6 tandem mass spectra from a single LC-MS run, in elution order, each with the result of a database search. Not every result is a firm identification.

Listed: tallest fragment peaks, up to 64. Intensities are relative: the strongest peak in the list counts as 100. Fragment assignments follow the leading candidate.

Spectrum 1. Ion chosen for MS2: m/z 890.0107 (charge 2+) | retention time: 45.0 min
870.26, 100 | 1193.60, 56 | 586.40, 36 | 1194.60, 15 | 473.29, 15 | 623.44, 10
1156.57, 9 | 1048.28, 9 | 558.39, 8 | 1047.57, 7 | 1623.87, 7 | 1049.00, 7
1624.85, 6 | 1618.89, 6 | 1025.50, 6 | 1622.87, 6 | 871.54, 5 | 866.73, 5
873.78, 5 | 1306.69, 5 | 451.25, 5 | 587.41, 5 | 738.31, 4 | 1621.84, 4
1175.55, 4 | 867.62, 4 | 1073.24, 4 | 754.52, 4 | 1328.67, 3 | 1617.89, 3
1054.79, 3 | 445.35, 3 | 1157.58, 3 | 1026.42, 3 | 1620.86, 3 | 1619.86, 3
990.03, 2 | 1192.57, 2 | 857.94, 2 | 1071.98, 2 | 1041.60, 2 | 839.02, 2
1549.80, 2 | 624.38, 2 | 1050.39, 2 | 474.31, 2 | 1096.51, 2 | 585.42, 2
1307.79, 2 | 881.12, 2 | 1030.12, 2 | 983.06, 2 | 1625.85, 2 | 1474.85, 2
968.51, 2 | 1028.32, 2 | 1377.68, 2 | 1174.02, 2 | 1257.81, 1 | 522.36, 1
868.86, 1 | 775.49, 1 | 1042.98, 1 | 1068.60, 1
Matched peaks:
y1 451.25
y2 522.36
y3 623.44
y4 738.31
y7 1025.50
y9 1193.60
y10 1306.69
b2 473.29
b3 586.40
b5 754.52
b8 1041.60
b9 1156.57
b11 1328.67
y9-H2O 1175.55
a2 445.35
a3 558.39
b2 isotope 474.31
b3 isotope 587.41
y3 isotope 624.38
y7 isotope 1026.42
b9 isotope 1157.58
y9 isotope 1194.60
y10 isotope 1307.79
Proposed sequence: [+304.2071]-PALPAGTEDTAK[+304.2071] (prob. 99%)

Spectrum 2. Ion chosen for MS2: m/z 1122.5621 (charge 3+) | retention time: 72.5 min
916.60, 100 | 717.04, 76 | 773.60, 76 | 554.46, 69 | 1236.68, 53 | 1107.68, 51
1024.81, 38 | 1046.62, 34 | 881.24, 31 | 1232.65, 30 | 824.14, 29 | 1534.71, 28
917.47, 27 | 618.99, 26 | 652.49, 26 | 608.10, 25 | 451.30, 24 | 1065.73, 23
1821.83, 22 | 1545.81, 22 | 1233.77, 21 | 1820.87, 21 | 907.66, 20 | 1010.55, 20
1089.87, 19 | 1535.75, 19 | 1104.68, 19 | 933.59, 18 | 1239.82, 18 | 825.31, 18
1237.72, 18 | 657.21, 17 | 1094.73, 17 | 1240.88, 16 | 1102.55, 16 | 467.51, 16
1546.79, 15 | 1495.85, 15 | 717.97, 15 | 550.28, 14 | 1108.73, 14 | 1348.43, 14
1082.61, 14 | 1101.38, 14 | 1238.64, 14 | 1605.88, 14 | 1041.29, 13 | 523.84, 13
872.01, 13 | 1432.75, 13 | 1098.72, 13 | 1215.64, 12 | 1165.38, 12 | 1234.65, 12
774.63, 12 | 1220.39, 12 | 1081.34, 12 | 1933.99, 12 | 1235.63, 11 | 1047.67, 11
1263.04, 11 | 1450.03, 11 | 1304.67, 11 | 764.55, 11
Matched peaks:
y1 451.30
y2 550.28
y6 1010.55
y7 1107.68
y7++ 554.46
y8 1236.68
y8++ 618.99
y10 1534.71
y11 1605.88
y13 1820.87
y14 1933.99
y23++ 1495.85
b5 933.59
b5++ 467.51
b6 1046.62
b6++ 523.84
b8 1232.65
b9++ 652.49
b10 1432.75
b10++ 717.04
b11 1545.81
b11++ 773.60
b12++ 824.14
b13++ 881.24
b14++ 916.60
b16++ 1065.73
b8-NH3 1215.64
b13-H2O++ 872.01
b14-H2O++ 907.66
b6 isotope 1047.67
y7 isotope 1108.73
b8 isotope 1233.77
y8 isotope 1237.72
y10 isotope 1535.75
b11 isotope 1546.79
y13 isotope 1821.83
Proposed sequence: [+304.2071]-AYHEQLSVAEITNAC[+47.9847]FEPANQM[+15.9949]VK[+304.2071] (prob. 85%)

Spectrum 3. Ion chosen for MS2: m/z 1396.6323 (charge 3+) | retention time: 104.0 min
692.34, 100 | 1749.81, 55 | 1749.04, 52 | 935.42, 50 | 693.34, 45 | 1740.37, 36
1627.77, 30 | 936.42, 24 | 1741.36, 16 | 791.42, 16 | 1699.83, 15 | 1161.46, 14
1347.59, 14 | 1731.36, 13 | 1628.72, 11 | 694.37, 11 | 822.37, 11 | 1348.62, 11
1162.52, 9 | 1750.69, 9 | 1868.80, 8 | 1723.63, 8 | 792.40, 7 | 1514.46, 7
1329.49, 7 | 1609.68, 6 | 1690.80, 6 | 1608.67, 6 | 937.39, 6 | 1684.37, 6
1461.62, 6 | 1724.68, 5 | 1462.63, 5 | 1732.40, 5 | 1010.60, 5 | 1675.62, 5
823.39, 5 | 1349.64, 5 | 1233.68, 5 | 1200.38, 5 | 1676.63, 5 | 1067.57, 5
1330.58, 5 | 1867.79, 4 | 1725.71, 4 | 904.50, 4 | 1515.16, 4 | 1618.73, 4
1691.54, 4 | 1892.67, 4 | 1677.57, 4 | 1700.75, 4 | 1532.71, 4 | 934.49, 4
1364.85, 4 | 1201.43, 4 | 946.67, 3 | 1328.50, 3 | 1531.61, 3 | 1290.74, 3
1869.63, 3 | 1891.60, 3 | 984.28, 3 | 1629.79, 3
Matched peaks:
y6 692.34
y7 791.42
y8 904.50
y9 1067.57
y13 1531.61
y14 1618.73
y15 1675.62
y18++ 1010.60
y24++ 1290.74
b4 822.37
b5 935.42
b8 1347.59
b9 1461.62
b10 1608.67
b11 1723.63
b13 1867.79
b28++ 1749.04
b31++ 1868.80
b7 or y21++ 1161.46
y7 isotope 792.40
b4 isotope 823.39
b5 isotope 936.42
b8 isotope 1348.62
b9 isotope 1462.63
y13 isotope 1532.71
b10 isotope 1609.68
y15 isotope 1676.63
b11 isotope 1724.68
Proposed sequence: [+304.2071]-C[+57.0215]VEELPEWNFDGSSTLQSEGSN[+0.9840]SDM[+15.9949]YLVPAAMFR (prob. 90%)

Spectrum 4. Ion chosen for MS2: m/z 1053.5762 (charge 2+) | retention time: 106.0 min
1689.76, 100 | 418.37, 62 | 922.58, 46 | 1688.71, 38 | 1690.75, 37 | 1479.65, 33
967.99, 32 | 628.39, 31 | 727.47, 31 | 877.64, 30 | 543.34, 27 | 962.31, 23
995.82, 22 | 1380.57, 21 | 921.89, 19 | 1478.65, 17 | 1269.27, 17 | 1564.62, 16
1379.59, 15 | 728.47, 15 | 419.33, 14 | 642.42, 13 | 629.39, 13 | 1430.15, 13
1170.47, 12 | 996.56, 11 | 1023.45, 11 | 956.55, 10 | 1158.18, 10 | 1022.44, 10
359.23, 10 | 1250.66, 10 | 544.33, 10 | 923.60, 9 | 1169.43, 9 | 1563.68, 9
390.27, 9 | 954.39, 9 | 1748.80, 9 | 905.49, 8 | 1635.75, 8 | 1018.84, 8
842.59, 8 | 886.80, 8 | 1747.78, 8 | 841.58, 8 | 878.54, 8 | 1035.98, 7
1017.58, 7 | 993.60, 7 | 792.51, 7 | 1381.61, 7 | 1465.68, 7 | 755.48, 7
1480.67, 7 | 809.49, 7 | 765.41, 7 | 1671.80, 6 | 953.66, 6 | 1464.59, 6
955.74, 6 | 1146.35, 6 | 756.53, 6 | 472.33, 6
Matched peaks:
y3 359.23
y4 472.33
y5 543.34
y6 642.42
y7 755.48
y12 1379.59
y13 1478.65
y15 1688.71
b1 418.37
b3 628.39
b4 727.47
b5 841.58
b6 956.55
b10 1464.59
b11 1563.68
b13 1747.78
y15-NH3 1671.80
a1 390.27
b1 isotope 419.33
y5 isotope 544.33
b3 isotope 629.39
b4 isotope 728.47
b10 isotope 1465.68
b13 isotope 1748.80
Proposed sequence: [+304.2071]-LPIVNDC[+47.9847]DELVAIIAR (prob. 85%)

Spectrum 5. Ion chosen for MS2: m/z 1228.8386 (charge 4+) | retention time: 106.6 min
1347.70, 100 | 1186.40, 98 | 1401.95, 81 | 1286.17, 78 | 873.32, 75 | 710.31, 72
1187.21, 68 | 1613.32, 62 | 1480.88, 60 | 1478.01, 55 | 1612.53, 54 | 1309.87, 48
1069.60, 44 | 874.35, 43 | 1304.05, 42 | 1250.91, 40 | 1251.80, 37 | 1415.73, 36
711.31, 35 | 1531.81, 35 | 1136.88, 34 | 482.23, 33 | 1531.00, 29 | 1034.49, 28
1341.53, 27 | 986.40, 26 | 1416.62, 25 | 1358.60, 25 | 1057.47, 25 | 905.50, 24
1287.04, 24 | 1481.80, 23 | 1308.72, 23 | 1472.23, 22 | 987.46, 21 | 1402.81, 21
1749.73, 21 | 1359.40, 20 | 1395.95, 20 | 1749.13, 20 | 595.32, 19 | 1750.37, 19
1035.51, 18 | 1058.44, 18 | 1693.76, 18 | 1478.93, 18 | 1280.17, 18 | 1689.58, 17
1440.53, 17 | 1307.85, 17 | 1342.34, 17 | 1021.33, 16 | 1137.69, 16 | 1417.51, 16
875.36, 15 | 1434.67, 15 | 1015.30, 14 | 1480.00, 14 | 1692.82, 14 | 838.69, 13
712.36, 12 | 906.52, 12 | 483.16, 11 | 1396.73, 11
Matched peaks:
y3 482.23
y4 595.32
y5 710.31
y6 873.32
y7 986.40
y8 1057.47
b6 905.50
b7 1034.49
b13 1693.76
b18++ 1136.88
b20++ 1250.91
b21++ 1307.85
b22++ 1358.60
b25++ 1531.00
b26++ 1612.53
b28++ 1749.13
b19++ or y9 1186.40
b23++ or y11 1415.73
y3 isotope 483.16
y5 isotope 711.31
y6 isotope 874.35
b6 isotope 906.52
b7 isotope 1035.51
y8 isotope 1058.44
Proposed sequence: [+304.2071]-VSDTVVEPYNATLSIHQLVENTDETYC[+57.0215]IDNEALYDIC[+57.0215]FR via the M+1 peak (prob. 50%); alternatively [+304.2071]-VSDTVVEPYNATLSIHQLVENTDETYC[+57.0215]IDN[+0.9840]EALYDIC[+57.0215]FR (prob. 20%); alternatively [+304.2071]-VSDTVVEPYNATLSIHQLVEN[+0.9840]TDETYC[+57.0215]IDNEALYDIC[+57.0215]FR (prob. 5%)

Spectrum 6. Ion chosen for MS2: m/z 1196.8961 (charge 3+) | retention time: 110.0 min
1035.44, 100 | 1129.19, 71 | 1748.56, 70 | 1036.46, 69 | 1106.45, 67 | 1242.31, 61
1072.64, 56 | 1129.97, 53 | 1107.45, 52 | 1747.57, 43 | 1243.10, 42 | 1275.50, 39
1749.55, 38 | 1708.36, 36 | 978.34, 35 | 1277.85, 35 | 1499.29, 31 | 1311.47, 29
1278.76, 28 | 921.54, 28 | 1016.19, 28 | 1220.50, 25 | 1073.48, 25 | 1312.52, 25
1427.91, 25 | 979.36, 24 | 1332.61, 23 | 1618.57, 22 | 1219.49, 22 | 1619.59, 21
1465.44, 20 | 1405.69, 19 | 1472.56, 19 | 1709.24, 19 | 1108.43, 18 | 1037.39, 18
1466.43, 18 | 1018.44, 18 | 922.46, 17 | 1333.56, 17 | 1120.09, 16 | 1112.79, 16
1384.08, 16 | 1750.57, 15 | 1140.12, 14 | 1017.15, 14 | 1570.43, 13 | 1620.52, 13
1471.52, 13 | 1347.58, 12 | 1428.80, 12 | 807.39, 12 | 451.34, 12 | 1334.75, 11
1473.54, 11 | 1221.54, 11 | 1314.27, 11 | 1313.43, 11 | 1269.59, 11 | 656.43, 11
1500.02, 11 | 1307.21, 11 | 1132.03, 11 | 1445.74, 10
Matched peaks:
y6 807.39
y8 978.34
y9 1035.44
y10 1106.45
y11 1219.49
y12 1332.61
y13 1445.74
y17++ 921.54
b9 1311.47
b10 1471.52
b11 1618.57
b12 1747.57
b15++ 1016.19
b16++ 1072.64
b17++ 1129.19
b19++ 1242.31
b20++ 1277.85
b24++ 1465.44
y9-NH3 1018.44
b17-H2O++ 1120.09
y8 isotope 979.36
y9 isotope 1036.46
y10 isotope 1107.45
b9 isotope 1312.52
y12 isotope 1333.56
b11 isotope 1619.59
Proposed sequence: [+304.2071]-N[+0.9840]GM[+15.9949]QGDC[+57.0215]NLC[+57.0215]FEPDALLLIAGGNFEDQLR (prob. 70%); alternatively [+304.2071]-NGM[+15.9949]QGDC[+57.0215]N[+0.9840]LC[+57.0215]FEPDALLLIAGGNFEDQLR (prob. 15%)
The fragments leave the site open.

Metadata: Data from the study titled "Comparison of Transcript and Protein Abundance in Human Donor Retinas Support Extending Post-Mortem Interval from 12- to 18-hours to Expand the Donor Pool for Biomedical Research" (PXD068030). Sample: Homo sapiens. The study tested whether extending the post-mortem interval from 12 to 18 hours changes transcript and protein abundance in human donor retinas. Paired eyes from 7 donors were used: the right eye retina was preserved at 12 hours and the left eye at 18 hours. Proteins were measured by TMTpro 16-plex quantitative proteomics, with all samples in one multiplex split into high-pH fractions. Experimental condition: material: retina (macular punch inferior to fovea); mixed in multiplex: post-mortem interval 12 h and 18 h, 7 donors; fraction: high pH fraction 24% acetonitrile. For digestion, trypsin was used. Instrument: Orbitrap Eclipse; fragmentation: CID. MS2 resolution: low (0.5 m/z tolerance).